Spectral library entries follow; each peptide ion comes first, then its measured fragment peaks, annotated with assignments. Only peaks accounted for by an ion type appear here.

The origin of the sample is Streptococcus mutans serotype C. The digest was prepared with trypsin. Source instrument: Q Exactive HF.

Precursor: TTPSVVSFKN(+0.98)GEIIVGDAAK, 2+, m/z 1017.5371
```
266.1481 | 0.59 int PSV-H2O
284.1588 | 0.25 int PSV
289.1848 | 0.18 y3
383.2249 | 0.18 int PSVV
461.2306 | 0.23 y5
560.2957 | 0.24 y6
599.3232 | 0.15 y12-H2O^2
673.3867 | 0.16 y7
916.4928 | 0.88 y18^2
972.5198 | 0.42 y10
1087.5623 | 1.00 y11
1215.6515 | 0.38 y12
1362.7238 | 0.24 y13
1449.7407 | 0.65 y14
1548.8042 | 0.46 y15
```
Conf.: 0.99